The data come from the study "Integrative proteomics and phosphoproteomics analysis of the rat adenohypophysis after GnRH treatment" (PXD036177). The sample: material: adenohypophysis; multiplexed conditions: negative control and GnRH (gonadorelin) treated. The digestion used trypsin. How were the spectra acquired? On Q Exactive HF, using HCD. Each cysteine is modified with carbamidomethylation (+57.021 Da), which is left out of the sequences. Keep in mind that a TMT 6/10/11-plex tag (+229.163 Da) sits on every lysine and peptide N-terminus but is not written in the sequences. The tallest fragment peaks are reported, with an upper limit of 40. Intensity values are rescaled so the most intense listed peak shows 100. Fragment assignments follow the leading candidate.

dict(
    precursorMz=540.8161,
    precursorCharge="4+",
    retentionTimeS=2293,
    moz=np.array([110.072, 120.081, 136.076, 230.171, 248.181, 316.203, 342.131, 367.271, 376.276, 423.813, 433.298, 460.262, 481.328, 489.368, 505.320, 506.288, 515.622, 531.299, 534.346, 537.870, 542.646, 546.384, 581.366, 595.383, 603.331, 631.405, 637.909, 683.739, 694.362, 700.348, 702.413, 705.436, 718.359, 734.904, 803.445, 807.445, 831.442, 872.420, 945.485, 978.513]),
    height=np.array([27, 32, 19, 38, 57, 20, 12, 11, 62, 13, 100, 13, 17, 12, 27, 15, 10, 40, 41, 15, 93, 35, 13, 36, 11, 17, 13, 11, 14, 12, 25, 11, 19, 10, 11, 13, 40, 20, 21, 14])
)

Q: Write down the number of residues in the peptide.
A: 13 residues long.

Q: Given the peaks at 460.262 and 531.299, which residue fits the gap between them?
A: That is a gap of 71.037, so it matches alanine (A) (residue mass 71.037).

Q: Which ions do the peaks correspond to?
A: y1 376.276, y2 2+ 367.271, y3 2+ 423.813, y4 2+ 481.328, y5 2+ 537.870, y6 2+ 595.383, b2 460.262, b3 531.299, b6 872.420, internal PED 342.131, whole tag 230.171

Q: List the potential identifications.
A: TEAPEDVDLDLKK - 0.99

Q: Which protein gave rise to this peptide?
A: LIM domain and actin-binding protein 1 (Lima1, F1LR10), residues 564 to 576.

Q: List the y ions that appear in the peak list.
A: y1, y2, y3, y4, y5 and y6.